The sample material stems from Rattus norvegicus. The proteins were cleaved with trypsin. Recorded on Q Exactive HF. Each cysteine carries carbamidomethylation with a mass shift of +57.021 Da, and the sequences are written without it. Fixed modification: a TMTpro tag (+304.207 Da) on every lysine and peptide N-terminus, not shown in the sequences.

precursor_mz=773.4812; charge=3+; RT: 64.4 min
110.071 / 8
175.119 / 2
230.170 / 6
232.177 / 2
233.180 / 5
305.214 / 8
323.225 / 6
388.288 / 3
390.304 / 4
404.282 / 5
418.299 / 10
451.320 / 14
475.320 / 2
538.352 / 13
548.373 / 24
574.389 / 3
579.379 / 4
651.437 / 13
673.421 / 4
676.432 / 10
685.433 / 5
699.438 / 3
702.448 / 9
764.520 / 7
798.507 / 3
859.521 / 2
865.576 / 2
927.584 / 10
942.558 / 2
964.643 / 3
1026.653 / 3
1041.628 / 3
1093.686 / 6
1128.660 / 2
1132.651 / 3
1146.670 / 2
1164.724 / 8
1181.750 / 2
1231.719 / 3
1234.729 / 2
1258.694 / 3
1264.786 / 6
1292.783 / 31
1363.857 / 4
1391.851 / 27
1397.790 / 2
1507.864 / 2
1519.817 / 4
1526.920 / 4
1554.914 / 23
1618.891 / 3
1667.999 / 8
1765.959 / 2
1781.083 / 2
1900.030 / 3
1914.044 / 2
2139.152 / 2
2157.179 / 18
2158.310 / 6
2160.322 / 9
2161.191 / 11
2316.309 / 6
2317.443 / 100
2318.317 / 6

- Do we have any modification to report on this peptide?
  No, there is none to report.

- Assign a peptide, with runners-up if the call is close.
  QKVEAQVYILSK
Confidence: 0.99

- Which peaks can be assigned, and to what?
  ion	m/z
b6	1292.783
b7	1391.851
b8	1554.914
y1	451.320
y3	651.437
y2	538.352
y5	927.584
b9	1667.999
b5	1164.724
tag ion	305.214
y4	764.520
b4	1093.686
a6	1264.786
a8	1526.920
a7	1363.857
b3	964.643
y6	1026.653
b2	865.576
b10	1781.083

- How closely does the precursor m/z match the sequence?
  Using the theoretical m/z of 773.4803, one obtains an error of +1.1 ppm.

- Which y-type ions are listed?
  y1, y2, y3, y4, y5 and y6.

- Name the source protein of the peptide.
  Elongation factor Tu, mitochondrial (Tufm, P85834), residues 350 to 361; number of other genes with the same peptide: 1.

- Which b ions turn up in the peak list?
  b2, b3, b4, b5, b6, b7, b8, b9 and b10.